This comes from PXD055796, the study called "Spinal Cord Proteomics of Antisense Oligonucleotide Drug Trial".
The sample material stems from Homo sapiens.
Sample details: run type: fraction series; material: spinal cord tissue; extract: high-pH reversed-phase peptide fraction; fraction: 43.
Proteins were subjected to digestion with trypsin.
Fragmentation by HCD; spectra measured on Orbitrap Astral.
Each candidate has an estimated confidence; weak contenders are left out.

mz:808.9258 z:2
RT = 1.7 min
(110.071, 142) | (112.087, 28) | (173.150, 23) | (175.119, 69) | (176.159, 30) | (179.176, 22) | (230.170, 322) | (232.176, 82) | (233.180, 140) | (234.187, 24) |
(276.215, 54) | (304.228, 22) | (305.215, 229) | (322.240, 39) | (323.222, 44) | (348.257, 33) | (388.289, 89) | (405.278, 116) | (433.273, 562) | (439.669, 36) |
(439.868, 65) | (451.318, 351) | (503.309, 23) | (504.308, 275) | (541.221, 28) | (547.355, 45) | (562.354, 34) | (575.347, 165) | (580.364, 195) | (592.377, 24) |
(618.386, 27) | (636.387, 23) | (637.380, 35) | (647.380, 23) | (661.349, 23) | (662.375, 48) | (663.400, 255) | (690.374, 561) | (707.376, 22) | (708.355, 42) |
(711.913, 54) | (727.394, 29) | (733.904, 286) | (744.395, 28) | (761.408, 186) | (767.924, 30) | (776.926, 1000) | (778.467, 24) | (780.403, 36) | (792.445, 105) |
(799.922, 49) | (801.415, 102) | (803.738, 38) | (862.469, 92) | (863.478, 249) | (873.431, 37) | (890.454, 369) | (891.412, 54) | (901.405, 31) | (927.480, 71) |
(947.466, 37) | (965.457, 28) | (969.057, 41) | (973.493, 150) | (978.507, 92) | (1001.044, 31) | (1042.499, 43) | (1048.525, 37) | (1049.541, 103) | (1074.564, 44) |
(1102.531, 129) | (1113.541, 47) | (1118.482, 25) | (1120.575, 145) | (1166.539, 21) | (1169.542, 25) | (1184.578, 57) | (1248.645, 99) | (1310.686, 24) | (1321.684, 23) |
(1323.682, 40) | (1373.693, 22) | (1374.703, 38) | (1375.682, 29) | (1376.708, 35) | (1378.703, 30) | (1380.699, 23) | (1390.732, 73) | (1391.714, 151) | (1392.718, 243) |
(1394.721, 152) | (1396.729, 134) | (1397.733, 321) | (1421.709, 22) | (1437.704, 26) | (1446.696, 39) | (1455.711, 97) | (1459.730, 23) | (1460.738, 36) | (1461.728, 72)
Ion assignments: 451.318 -> y1 +K(+304.21) | 580.364 -> y2 +E | 727.394 -> y3 +M(+15.99) | 927.480 -> y5 +AE | 1042.499 -> y6 +D | 1113.541 -> y7 +A | 1184.578 -> y8 +A | 433.273 -> b1 +(+304.21)-Q | 504.308 -> b2 +A | 575.347 -> b3 +A | 690.374 -> b4 +D | 761.408 -> b5 +A | 890.454 -> b6 +E | 1166.539 -> b8 +M(+15.99)E | 562.354 -> y2-H2O | 663.400 -> y3-CH4SO | 792.445 -> y4-CH4SO | 863.478 -> y5-CH4SO | 978.507 -> y6-CH4SO | 1049.541 -> y7-CH4SO | 1120.575 -> y8-CH4SO | 744.395 -> b5-NH3 | 873.431 -> b6-NH3 | 973.493 -> b7-CH4SO | 1102.531 -> b8-CH4SO | 405.278 -> a1 | 547.355 -> a3 | 662.375 -> a4 | 776.926 -> parent-CH4SO++ | 799.922 -> parent-H2O++ | 305.215 -> cleaved tag
Top hit: (+304.21)-QAADAEM(+15.99)EK(+304.21) [99%]
Backbone bonds with an ion: 8 of 8
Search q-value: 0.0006
Protein match: Plectin (PLEC, Q15149)
Protein positions: 2298-2306
Protein's organism: Homo sapiens
Observed mass: 1615.837 Da
Residues the ladder does not order: none